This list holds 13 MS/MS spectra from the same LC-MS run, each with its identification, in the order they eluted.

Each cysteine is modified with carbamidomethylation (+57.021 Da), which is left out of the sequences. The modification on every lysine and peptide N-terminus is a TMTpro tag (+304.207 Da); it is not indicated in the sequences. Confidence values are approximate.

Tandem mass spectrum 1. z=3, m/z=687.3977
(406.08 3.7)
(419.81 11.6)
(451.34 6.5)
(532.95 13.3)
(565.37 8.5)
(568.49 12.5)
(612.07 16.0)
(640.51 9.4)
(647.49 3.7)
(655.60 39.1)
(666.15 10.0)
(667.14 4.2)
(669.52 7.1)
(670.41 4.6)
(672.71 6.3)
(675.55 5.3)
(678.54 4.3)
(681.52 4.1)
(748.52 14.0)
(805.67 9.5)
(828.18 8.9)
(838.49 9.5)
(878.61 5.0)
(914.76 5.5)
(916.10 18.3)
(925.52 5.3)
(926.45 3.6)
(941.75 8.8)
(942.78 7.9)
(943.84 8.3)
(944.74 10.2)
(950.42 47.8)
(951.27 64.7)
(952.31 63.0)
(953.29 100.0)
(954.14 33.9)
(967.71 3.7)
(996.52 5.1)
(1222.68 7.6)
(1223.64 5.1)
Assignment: TKPEASGSENK, firm, 99%
Precursor neutral mass: 2059.171 Da
Assignments:
(406.08 3.7) [?]
(419.81 11.6) [y(5)^2+ or b(2)^2+]
(451.34 6.5) [y(1)]
(532.95 13.3) [b(4)^2+]
(565.37 8.5) [y(2)]
(568.49 12.5) [b(5)^2+]
(612.07 16.0) [b(6)^2+ or y(9)^2+]
(640.51 9.4) [b(7)^2+]
(647.49 3.7) [?]
(655.60 39.1) [?]
(666.15 10.0) [?]
(667.14 4.2) [?]
(669.52 7.1) [?]
(670.41 4.6) [?]
(672.71 6.3) [?]
(675.55 5.3) [?]
(678.54 4.3) [?]
(681.52 4.1) [precursor-H2O^3+]
(748.52 14.0) [b(9)^2+]
(805.67 9.5) [b(10)^2+]
(828.18 8.9) [y(10)^2+]
(838.49 9.5) [y(5) or b(2)]
(878.61 5.0) [?]
(914.76 5.5) [?]
(916.10 18.3) [?]
(925.52 5.3) [y(6)]
(926.45 3.6) [y(6) M+1]
(941.75 8.8) [?]
(942.78 7.9) [?]
(943.84 8.3) [?]
(944.74 10.2) [?]
(950.42 47.8) [?]
(951.27 64.7) [?]
(952.31 63.0) [?]
(953.29 100.0) [?]
(954.14 33.9) [?]
(967.71 3.7) [?]
(996.52 5.1) [y(7)]
(1222.68 7.6) [?]
(1223.64 5.1) [?]

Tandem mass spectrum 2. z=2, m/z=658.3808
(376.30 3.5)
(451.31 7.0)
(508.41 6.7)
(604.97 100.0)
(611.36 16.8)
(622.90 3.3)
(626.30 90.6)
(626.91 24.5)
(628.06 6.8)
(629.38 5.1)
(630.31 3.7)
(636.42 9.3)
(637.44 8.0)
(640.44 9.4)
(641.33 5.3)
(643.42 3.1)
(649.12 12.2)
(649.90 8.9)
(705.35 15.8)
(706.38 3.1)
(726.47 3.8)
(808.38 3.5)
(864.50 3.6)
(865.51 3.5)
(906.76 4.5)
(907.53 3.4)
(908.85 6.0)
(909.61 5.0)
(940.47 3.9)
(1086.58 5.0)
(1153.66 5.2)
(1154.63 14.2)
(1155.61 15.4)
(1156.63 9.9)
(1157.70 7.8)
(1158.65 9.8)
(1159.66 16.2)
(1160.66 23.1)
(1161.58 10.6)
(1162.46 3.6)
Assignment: DGLAM[+15.9949]GK, good, 90%
Precursor neutral mass: 1314.747 Da
Assignments:
(376.30 3.5) [?]
(451.31 7.0) [y(1)]
(508.41 6.7) [y(2)]
(604.97 100.0) [?]
(611.36 16.8) [?]
(622.90 3.3) [?]
(626.30 90.6) [?]
(626.91 24.5) [?]
(628.06 6.8) [?]
(629.38 5.1) [?]
(630.31 3.7) [?]
(636.42 9.3) [?]
(637.44 8.0) [?]
(640.44 9.4) [?]
(641.33 5.3) [?]
(643.42 3.1) [b(4)-H2O]
(649.12 12.2) [?]
(649.90 8.9) [?]
(705.35 15.8) [?]
(706.38 3.1) [?]
(726.47 3.8) [y(4)]
(808.38 3.5) [b(5)]
(864.50 3.6) [?]
(865.51 3.5) [?]
(906.76 4.5) [?]
(907.53 3.4) [?]
(908.85 6.0) [?]
(909.61 5.0) [?]
(940.47 3.9) [?]
(1086.58 5.0) [?]
(1153.66 5.2) [?]
(1154.63 14.2) [?]
(1155.61 15.4) [?]
(1156.63 9.9) [?]
(1157.70 7.8) [?]
(1158.65 9.8) [?]
(1159.66 16.2) [?]
(1160.66 23.1) [?]
(1161.58 10.6) [?]
(1162.46 3.6) [?]

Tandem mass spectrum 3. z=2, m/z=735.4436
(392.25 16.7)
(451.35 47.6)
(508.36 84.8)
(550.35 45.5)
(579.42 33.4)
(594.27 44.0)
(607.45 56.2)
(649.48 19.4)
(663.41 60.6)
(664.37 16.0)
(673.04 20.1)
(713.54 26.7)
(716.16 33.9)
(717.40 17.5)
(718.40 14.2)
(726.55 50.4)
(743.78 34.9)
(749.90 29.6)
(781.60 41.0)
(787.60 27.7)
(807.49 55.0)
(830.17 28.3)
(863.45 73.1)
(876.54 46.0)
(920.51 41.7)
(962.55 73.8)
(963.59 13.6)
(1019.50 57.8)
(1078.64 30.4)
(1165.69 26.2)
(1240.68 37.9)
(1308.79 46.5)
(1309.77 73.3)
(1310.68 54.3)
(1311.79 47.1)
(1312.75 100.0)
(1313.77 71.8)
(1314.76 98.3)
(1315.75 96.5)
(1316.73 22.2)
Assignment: SGTIAEVGK, firm, 99%
Precursor neutral mass: 1468.873 Da
Assignments:
(392.25 16.7) [b(1)]
(451.35 47.6) [y(1)]
(508.36 84.8) [y(2)]
(550.35 45.5) [b(3)]
(579.42 33.4) [?]
(594.27 44.0) [?]
(607.45 56.2) [y(3)]
(649.48 19.4) [?]
(663.41 60.6) [b(4)]
(664.37 16.0) [b(4) M+1]
(673.04 20.1) [?]
(713.54 26.7) [?]
(716.16 33.9) [?]
(717.40 17.5) [?]
(718.40 14.2) [?]
(726.55 50.4) [precursor-H2O^2+]
(743.78 34.9) [?]
(749.90 29.6) [?]
(781.60 41.0) [?]
(787.60 27.7) [?]
(807.49 55.0) [y(5)]
(830.17 28.3) [?]
(863.45 73.1) [b(6)]
(876.54 46.0) [?]
(920.51 41.7) [y(6)]
(962.55 73.8) [b(7)]
(963.59 13.6) [b(7) M+1]
(1019.50 57.8) [b(8)]
(1078.64 30.4) [y(8)]
(1165.69 26.2) [?]
(1240.68 37.9) [?]
(1308.79 46.5) [?]
(1309.77 73.3) [?]
(1310.68 54.3) [?]
(1311.79 47.1) [?]
(1312.75 100.0) [?]
(1313.77 71.8) [?]
(1314.76 98.3) [?]
(1315.75 96.5) [?]
(1316.73 22.2) [?]

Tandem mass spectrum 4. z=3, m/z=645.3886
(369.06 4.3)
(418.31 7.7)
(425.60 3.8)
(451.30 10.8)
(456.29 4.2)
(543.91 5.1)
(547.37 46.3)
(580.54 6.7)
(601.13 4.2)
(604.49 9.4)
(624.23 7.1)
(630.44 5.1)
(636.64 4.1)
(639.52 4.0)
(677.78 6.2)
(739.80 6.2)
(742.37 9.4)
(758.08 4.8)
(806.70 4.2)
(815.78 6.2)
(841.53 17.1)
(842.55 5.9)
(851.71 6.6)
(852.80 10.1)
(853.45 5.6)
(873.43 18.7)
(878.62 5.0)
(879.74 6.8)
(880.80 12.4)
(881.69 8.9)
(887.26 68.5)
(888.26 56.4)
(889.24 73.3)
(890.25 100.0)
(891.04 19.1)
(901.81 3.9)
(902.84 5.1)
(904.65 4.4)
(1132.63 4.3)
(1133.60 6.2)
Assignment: KIQDNFEK, good, 90%
Precursor neutral mass: 1933.144 Da
Assignments:
(369.06 4.3) [?]
(418.31 7.7) [?]
(425.60 3.8) [?]
(451.30 10.8) [y(1)]
(456.29 4.2) [?]
(543.91 5.1) [?]
(547.37 46.3) [b(4)^2+]
(580.54 6.7) [y(2)]
(601.13 4.2) [?]
(604.49 9.4) [b(5)^2+]
(624.23 7.1) [?]
(630.44 5.1) [?]
(636.64 4.1) [?]
(639.52 4.0) [?]
(677.78 6.2) [?]
(739.80 6.2) [?]
(742.37 9.4) [b(7)^2+]
(758.08 4.8) [?]
(806.70 4.2) [?]
(815.78 6.2) [?]
(841.53 17.1) [y(4)]
(842.55 5.9) [y(4) M+1]
(851.71 6.6) [?]
(852.80 10.1) [?]
(853.45 5.6) [?]
(873.43 18.7) [?]
(878.62 5.0) [?]
(879.74 6.8) [?]
(880.80 12.4) [?]
(881.69 8.9) [?]
(887.26 68.5) [?]
(888.26 56.4) [?]
(889.24 73.3) [?]
(890.25 100.0) [?]
(891.04 19.1) [?]
(901.81 3.9) [?]
(902.84 5.1) [?]
(904.65 4.4) [?]
(1132.63 4.3) [?]
(1133.60 6.2) [?]

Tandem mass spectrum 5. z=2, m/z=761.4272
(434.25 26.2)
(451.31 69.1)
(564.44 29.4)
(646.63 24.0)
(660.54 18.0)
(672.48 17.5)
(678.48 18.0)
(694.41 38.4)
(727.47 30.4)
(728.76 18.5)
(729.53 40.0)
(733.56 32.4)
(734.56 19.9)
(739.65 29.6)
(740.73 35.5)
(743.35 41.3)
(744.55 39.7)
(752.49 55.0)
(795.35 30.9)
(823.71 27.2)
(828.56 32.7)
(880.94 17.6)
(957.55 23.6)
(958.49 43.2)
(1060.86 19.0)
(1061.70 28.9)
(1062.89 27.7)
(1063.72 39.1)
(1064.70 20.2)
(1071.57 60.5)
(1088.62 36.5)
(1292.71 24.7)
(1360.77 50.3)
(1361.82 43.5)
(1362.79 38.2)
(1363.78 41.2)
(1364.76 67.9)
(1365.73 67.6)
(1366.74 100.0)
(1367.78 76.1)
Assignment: EMETYLK, firm, 99%
Precursor neutral mass: 1520.840 Da
Assignments:
(434.25 26.2) [b(1)]
(451.31 69.1) [y(1)]
(564.44 29.4) [y(2)]
(646.63 24.0) [?]
(660.54 18.0) [?]
(672.48 17.5) [?]
(678.48 18.0) [?]
(694.41 38.4) [b(3)]
(727.47 30.4) [y(3)]
(728.76 18.5) [?]
(729.53 40.0) [?]
(733.56 32.4) [?]
(734.56 19.9) [?]
(739.65 29.6) [?]
(740.73 35.5) [?]
(743.35 41.3) [?]
(744.55 39.7) [?]
(752.49 55.0) [precursor-H2O^2+]
(795.35 30.9) [b(4)]
(823.71 27.2) [?]
(828.56 32.7) [y(4)]
(880.94 17.6) [?]
(957.55 23.6) [y(5)]
(958.49 43.2) [b(5)]
(1060.86 19.0) [?]
(1061.70 28.9) [?]
(1062.89 27.7) [?]
(1063.72 39.1) [?]
(1064.70 20.2) [?]
(1071.57 60.5) [b(6)]
(1088.62 36.5) [y(6)]
(1292.71 24.7) [?]
(1360.77 50.3) [?]
(1361.82 43.5) [?]
(1362.79 38.2) [?]
(1363.78 41.2) [?]
(1364.76 67.9) [?]
(1365.73 67.6) [?]
(1366.74 100.0) [?]
(1367.78 76.1) [?]

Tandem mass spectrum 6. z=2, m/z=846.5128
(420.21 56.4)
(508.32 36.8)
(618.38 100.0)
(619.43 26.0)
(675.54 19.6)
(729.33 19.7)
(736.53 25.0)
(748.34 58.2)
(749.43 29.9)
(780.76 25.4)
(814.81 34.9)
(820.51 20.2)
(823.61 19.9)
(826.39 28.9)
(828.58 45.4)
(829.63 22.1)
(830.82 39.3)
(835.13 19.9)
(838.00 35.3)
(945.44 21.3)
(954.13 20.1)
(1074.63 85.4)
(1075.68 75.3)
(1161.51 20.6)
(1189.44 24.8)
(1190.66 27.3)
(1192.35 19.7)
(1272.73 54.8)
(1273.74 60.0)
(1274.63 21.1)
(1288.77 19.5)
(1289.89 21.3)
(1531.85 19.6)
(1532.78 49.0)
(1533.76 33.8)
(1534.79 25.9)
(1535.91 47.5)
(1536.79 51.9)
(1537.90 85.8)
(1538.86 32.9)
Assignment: DPVLQVEVGK, good, 90%
Precursor neutral mass: 1691.011 Da
Assignments:
(420.21 56.4) [b(1)]
(508.32 36.8) [y(2)]
(618.38 100.0) [?]
(619.43 26.0) [?]
(675.54 19.6) [?]
(729.33 19.7) [b(4)]
(736.53 25.0) [y(4)]
(748.34 58.2) [?]
(749.43 29.9) [?]
(780.76 25.4) [?]
(814.81 34.9) [?]
(820.51 20.2) [?]
(823.61 19.9) [?]
(826.39 28.9) [?]
(828.58 45.4) [?]
(829.63 22.1) [?]
(830.82 39.3) [?]
(835.13 19.9) [?]
(838.00 35.3) [?]
(945.44 21.3) [y(6)-H2O]
(954.13 20.1) [?]
(1074.63 85.4) [?]
(1075.68 75.3) [?]
(1161.51 20.6) [?]
(1189.44 24.8) [?]
(1190.66 27.3) [?]
(1192.35 19.7) [?]
(1272.73 54.8) [y(9)]
(1273.74 60.0) [?]
(1274.63 21.1) [?]
(1288.77 19.5) [?]
(1289.89 21.3) [?]
(1531.85 19.6) [?]
(1532.78 49.0) [?]
(1533.76 33.8) [?]
(1534.79 25.9) [?]
(1535.91 47.5) [?]
(1536.79 51.9) [?]
(1537.90 85.8) [?]
(1538.86 32.9) [?]

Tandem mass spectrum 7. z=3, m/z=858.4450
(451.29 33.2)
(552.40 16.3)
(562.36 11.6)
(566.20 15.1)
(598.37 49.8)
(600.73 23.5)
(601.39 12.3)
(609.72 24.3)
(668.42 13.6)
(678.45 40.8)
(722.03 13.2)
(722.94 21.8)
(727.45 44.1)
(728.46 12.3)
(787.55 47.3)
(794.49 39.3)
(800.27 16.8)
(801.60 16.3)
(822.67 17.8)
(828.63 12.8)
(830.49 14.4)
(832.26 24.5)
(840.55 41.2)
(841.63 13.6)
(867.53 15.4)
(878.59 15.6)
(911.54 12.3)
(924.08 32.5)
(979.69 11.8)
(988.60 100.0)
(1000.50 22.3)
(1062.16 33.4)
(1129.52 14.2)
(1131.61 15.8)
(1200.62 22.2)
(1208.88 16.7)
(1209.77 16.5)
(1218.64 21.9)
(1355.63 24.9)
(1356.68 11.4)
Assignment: IIHQDGYSPEECLEFK, firm, 99%
Precursor neutral mass: 2572.313 Da
Assignments:
(451.29 33.2) [y(1)]
(552.40 16.3) [?]
(562.36 11.6) [?]
(566.20 15.1) [?]
(598.37 49.8) [y(2)]
(600.73 23.5) [?]
(601.39 12.3) [?]
(609.72 24.3) [b(8)^2+]
(668.42 13.6) [b(3)]
(678.45 40.8) [y(8)^2+]
(722.03 13.2) [y(9)^2+]
(722.94 21.8) [b(10)^2+]
(727.45 44.1) [y(3)]
(728.46 12.3) [y(3) M+1]
(787.55 47.3) [b(11)^2+]
(794.49 39.3) [y(10)-H2O^2+]
(800.27 16.8) [?]
(801.60 16.3) [?]
(822.67 17.8) [?]
(828.63 12.8) [?]
(830.49 14.4) [?]
(832.26 24.5) [y(11)^2+]
(840.55 41.2) [y(4)]
(841.63 13.6) [y(4) M+1]
(867.53 15.4) [b(12)^2+]
(878.59 15.6) [?]
(911.54 12.3) [b(5)]
(924.08 32.5) [b(13)^2+]
(979.69 11.8) [b(14)-H2O^2+]
(988.60 100.0) [b(14)^2+]
(1000.50 22.3) [y(5)]
(1062.16 33.4) [b(15)^2+]
(1129.52 14.2) [y(6)]
(1131.61 15.8) [b(7)]
(1200.62 22.2) [b(8)-H2O]
(1208.88 16.7) [?]
(1209.77 16.5) [?]
(1218.64 21.9) [b(8)]
(1355.63 24.9) [y(8)]
(1356.68 11.4) [y(8) M+1]

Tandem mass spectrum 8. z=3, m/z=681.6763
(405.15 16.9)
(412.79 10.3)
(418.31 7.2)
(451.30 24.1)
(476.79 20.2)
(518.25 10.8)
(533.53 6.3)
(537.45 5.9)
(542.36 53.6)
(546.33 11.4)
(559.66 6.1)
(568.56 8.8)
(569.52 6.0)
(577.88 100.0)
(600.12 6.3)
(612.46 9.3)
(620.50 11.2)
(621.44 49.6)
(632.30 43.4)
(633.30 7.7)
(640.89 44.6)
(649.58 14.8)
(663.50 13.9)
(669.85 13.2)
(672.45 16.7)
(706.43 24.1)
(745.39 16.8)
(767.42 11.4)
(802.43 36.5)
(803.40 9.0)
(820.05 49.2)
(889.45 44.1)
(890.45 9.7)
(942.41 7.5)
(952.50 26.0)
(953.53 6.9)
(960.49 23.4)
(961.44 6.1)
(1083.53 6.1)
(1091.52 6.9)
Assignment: ISDFGQMASGLNIDDR, firm, 99%
Precursor neutral mass: 2042.007 Da
Assignments:
(405.15 16.9) [y(3)]
(412.79 10.3) [b(5)^2+]
(418.31 7.2) [b(1)]
(451.30 24.1) [?]
(476.79 20.2) [b(6)^2+]
(518.25 10.8) [y(4)]
(533.53 6.3) [?]
(537.45 5.9) [y(10)-H2O^2+]
(542.36 53.6) [b(7)^2+]
(546.33 11.4) [y(10)^2+]
(559.66 6.1) [?]
(568.56 8.8) [?]
(569.52 6.0) [?]
(577.88 100.0) [b(8)^2+]
(600.12 6.3) [?]
(612.46 9.3) [b(9)-H2O^2+]
(620.50 11.2) [b(3)]
(621.44 49.6) [b(9)^2+]
(632.30 43.4) [y(5)]
(633.30 7.7) [y(5) M+1]
(640.89 44.6) [b(10)-H2O^2+]
(649.58 14.8) [?]
(663.50 13.9) [?]
(669.85 13.2) [?]
(672.45 16.7) [?]
(706.43 24.1) [b(11)^2+]
(745.39 16.8) [y(6)]
(767.42 11.4) [b(4)]
(802.43 36.5) [y(7)]
(803.40 9.0) [y(7) M+1]
(820.05 49.2) [b(13)^2+]
(889.45 44.1) [y(8)]
(890.45 9.7) [y(8) M+1]
(942.41 7.5) [y(9)-H2O]
(952.50 26.0) [b(6)]
(953.53 6.9) [b(6) M+1]
(960.49 23.4) [y(9)]
(961.44 6.1) [y(9) M+1]
(1083.53 6.1) [b(7)]
(1091.52 6.9) [y(10)]

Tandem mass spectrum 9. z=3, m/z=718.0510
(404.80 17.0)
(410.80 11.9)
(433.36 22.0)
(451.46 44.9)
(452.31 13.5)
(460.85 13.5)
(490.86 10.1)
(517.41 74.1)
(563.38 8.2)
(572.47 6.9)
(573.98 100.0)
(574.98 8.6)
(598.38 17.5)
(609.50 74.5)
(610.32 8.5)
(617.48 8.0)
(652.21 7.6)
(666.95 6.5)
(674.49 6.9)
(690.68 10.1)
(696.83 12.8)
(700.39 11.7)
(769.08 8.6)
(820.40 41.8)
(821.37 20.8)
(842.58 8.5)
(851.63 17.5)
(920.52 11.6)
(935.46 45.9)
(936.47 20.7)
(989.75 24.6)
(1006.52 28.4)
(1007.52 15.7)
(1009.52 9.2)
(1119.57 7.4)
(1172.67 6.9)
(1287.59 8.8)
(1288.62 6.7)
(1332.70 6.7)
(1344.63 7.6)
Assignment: EQATSVLLADPCFQLR, good, 90%
Precursor neutral mass: 2151.131 Da
Assignments:
(404.80 17.0) [?]
(410.80 11.9) [y(6)^2+]
(433.36 22.0) [?]
(451.46 44.9) [?]
(452.31 13.5) [?]
(460.85 13.5) [b(6)^2+]
(490.86 10.1) [?]
(517.41 74.1) [b(7)^2+]
(563.38 8.2) [y(4)]
(572.47 6.9) [?]
(573.98 100.0) [b(8)^2+]
(574.98 8.6) [?]
(598.38 17.5) [?]
(609.50 74.5) [b(9)^2+]
(610.32 8.5) [?]
(617.48 8.0) [?]
(652.21 7.6) [?]
(666.95 6.5) [?]
(674.49 6.9) [?]
(690.68 10.1) [?]
(696.83 12.8) [?]
(700.39 11.7) [?]
(769.08 8.6) [?]
(820.40 41.8) [y(6)]
(821.37 20.8) [?]
(842.58 8.5) [?]
(851.63 17.5) [?]
(920.52 11.6) [b(6)]
(935.46 45.9) [y(7)]
(936.47 20.7) [y(7) M+1]
(989.75 24.6) [b(15)^2+]
(1006.52 28.4) [y(8)]
(1007.52 15.7) [y(8) M+1]
(1009.52 9.2) [?]
(1119.57 7.4) [y(9)]
(1172.67 6.9) [?]
(1287.59 8.8) [?]
(1288.62 6.7) [?]
(1332.70 6.7) [b(10)]
(1344.63 7.6) [?]

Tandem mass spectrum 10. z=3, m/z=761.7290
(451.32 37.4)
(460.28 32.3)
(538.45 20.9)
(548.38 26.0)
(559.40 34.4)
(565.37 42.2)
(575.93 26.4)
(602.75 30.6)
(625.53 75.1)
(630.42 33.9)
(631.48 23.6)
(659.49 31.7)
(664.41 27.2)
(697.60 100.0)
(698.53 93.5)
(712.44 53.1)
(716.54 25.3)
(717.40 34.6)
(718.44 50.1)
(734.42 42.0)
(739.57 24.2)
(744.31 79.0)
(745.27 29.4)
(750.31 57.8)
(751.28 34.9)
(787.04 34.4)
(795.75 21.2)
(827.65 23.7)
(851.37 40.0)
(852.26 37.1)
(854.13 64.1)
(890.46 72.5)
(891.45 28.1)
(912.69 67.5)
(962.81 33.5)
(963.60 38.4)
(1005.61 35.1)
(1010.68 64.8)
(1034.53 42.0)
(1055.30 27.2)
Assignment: MLDPEPYVGEMSAVTLAR, good, 90%
Precursor neutral mass: 2282.165 Da
Assignments:
(451.32 37.4) [?]
(460.28 32.3) [y(4)]
(538.45 20.9) [?]
(548.38 26.0) [?]
(559.40 34.4) [y(5)]
(565.37 42.2) [?]
(575.93 26.4) [b(7)^2+]
(602.75 30.6) [?]
(625.53 75.1) [?]
(630.42 33.9) [y(6)]
(631.48 23.6) [?]
(659.49 31.7) [?]
(664.41 27.2) [b(3)]
(697.60 100.0) [y(13)^2+]
(698.53 93.5) [?]
(712.44 53.1) [?]
(716.54 25.3) [?]
(717.40 34.6) [y(7)]
(718.44 50.1) [b(10)^2+]
(734.42 42.0) [?]
(739.57 24.2) [?]
(744.31 79.0) [?]
(745.27 29.4) [?]
(750.31 57.8) [?]
(751.28 34.9) [?]
(787.04 34.4) [?]
(795.75 21.2) [?]
(827.65 23.7) [b(12)^2+]
(851.37 40.0) [?]
(852.26 37.1) [?]
(854.13 64.1) [?]
(890.46 72.5) [b(5)]
(891.45 28.1) [b(5) M+1]
(912.69 67.5) [b(14)^2+]
(962.81 33.5) [?]
(963.60 38.4) [?]
(1005.61 35.1) [?]
(1010.68 64.8) [b(16)-H2O^2+]
(1034.53 42.0) [y(10)]
(1055.30 27.2) [b(17)^2+]

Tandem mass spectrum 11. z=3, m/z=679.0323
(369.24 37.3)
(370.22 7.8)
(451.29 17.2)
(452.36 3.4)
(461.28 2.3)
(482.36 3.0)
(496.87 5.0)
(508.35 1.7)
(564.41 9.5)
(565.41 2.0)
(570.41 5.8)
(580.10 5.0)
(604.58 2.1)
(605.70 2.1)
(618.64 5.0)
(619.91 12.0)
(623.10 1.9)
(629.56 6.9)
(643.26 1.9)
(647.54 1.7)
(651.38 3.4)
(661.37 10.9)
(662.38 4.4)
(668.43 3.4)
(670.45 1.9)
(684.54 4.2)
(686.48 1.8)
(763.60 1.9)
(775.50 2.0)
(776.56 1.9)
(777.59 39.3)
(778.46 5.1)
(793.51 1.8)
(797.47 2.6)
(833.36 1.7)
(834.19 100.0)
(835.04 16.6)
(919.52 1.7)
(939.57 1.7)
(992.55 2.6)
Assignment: DVSDTVAFVEWIPPR, good, 90%
Precursor neutral mass: 2034.075 Da
Assignments:
(369.24 37.3) [y(3)]
(370.22 7.8) [y(3) M+1]
(451.29 17.2) [?]
(452.36 3.4) [?]
(461.28 2.3) [?]
(482.36 3.0) [y(4)]
(496.87 5.0) [b(7)^2+]
(508.35 1.7) [?]
(564.41 9.5) [?]
(565.41 2.0) [?]
(570.41 5.8) [b(8)^2+]
(580.10 5.0) [?]
(604.58 2.1) [?]
(605.70 2.1) [?]
(618.64 5.0) [?]
(619.91 12.0) [b(9)^2+]
(623.10 1.9) [?]
(629.56 6.9) [?]
(643.26 1.9) [?]
(647.54 1.7) [?]
(651.38 3.4) [y(5)-NH3]
(661.37 10.9) [?]
(662.38 4.4) [?]
(668.43 3.4) [y(5)]
(670.45 1.9) [?]
(684.54 4.2) [b(10)^2+]
(686.48 1.8) [?]
(763.60 1.9) [?]
(775.50 2.0) [?]
(776.56 1.9) [?]
(777.59 39.3) [b(11)^2+]
(778.46 5.1) [?]
(793.51 1.8) [?]
(797.47 2.6) [y(6)]
(833.36 1.7) [?]
(834.19 100.0) [b(12)^2+]
(835.04 16.6) [?]
(919.52 1.7) [?]
(939.57 1.7) [?]
(992.55 2.6) [b(7)]

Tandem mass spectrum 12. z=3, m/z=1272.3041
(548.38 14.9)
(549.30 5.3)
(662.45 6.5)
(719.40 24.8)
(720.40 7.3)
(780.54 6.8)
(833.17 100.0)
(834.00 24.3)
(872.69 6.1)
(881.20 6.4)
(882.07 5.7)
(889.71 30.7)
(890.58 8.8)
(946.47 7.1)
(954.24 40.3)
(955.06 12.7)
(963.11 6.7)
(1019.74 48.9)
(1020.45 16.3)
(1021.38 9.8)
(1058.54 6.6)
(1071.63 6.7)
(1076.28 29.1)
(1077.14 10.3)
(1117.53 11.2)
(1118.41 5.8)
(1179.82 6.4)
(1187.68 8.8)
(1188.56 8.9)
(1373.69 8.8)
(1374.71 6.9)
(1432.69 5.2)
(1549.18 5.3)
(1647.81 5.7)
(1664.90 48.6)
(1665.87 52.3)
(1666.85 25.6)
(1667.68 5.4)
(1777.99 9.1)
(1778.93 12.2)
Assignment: EGDIPEIEWWDSYIIPNGFDLTEENPK, good, 90%
Precursor neutral mass: 3813.890 Da
Assignments:
(548.38 14.9) [y(2)]
(549.30 5.3) [y(2) M+1]
(662.45 6.5) [y(3)]
(719.40 24.8) [b(4)]
(720.40 7.3) [b(4) M+1]
(780.54 6.8) [b(10)^2+]
(833.17 100.0) [y(12)^2+]
(834.00 24.3) [?]
(872.69 6.1) [?]
(881.20 6.4) [?]
(882.07 5.7) [?]
(889.71 30.7) [y(13)^2+]
(890.58 8.8) [?]
(946.47 7.1) [y(14)^2+]
(954.24 40.3) [b(13)-H2O^2+]
(955.06 12.7) [?]
(963.11 6.7) [b(13)^2+]
(1019.74 48.9) [b(14)^2+]
(1020.45 16.3) [?]
(1021.38 9.8) [?]
(1058.54 6.6) [b(7)]
(1071.63 6.7) [?]
(1076.28 29.1) [b(15)^2+]
(1077.14 10.3) [?]
(1117.53 11.2) [y(7)-NH3]
(1118.41 5.8) [y(7)-NH3 M+1]
(1179.82 6.4) [?]
(1187.68 8.8) [b(8)]
(1188.56 8.9) [?]
(1373.69 8.8) [b(9)]
(1374.71 6.9) [b(9) M+1]
(1432.69 5.2) [?]
(1549.18 5.3) [y(23)^2+]
(1647.81 5.7) [y(12)-NH3]
(1664.90 48.6) [y(12)]
(1665.87 52.3) [y(12) M+1]
(1666.85 25.6) [?]
(1667.68 5.4) [?]
(1777.99 9.1) [y(13)]
(1778.93 12.2) [y(13) M+1]

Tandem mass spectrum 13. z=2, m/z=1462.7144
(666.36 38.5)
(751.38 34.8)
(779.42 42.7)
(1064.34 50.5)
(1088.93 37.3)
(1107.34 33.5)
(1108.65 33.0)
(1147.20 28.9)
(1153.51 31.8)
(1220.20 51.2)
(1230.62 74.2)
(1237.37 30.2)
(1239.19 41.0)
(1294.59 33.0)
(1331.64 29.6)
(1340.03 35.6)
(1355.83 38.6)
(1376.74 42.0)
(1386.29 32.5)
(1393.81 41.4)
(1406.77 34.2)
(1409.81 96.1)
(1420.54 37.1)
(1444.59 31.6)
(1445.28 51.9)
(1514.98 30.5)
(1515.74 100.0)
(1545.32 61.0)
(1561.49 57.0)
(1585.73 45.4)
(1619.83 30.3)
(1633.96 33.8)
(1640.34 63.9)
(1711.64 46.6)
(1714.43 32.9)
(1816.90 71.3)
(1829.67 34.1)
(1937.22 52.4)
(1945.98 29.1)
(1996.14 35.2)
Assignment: MVMISLEGEDGLDEIYSFSESLR, good, 90%
Precursor neutral mass: 2923.414 Da
Assignments:
(666.36 38.5) [b(3)]
(751.38 34.8) [?]
(779.42 42.7) [b(4)]
(1064.34 50.5) [?]
(1088.93 37.3) [?]
(1107.34 33.5) [?]
(1108.65 33.0) [b(7)]
(1147.20 28.9) [?]
(1153.51 31.8) [?]
(1220.20 51.2) [?]
(1230.62 74.2) [y(10)]
(1237.37 30.2) [?]
(1239.19 41.0) [?]
(1294.59 33.0) [b(9)]
(1331.64 29.6) [?]
(1340.03 35.6) [?]
(1355.83 38.6) [?]
(1376.74 42.0) [?]
(1386.29 32.5) [?]
(1393.81 41.4) [?]
(1406.77 34.2) [?]
(1409.81 96.1) [b(10)]
(1420.54 37.1) [?]
(1444.59 31.6) [?]
(1445.28 51.9) [?]
(1514.98 30.5) [?]
(1515.74 100.0) [y(13)]
(1545.32 61.0) [?]
(1561.49 57.0) [?]
(1585.73 45.4) [?]
(1619.83 30.3) [?]
(1633.96 33.8) [?]
(1640.34 63.9) [?]
(1711.64 46.6) [?]
(1714.43 32.9) [?]
(1816.90 71.3) [y(16)]
(1829.67 34.1) [?]
(1937.22 52.4) [?]
(1945.98 29.1) [y(17)]
(1996.14 35.2) [?]

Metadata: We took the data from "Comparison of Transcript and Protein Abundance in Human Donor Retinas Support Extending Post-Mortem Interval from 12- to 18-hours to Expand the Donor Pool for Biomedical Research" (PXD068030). Origin (species): Homo sapiens. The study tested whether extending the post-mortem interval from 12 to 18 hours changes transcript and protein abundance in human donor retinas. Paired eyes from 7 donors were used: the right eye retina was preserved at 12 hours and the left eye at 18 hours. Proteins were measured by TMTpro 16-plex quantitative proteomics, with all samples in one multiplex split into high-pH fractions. Experimental condition: material: retina (macular punch inferior to fovea); mixed in multiplex: post-mortem interval 12 h and 18 h, 7 donors; fraction: high pH fraction 26% acetonitrile. Protease for the digest: trypsin. For these measurements the instrument was Orbitrap Eclipse and fragmentation was done by CID. Fragment tolerance: 0.5 m/z.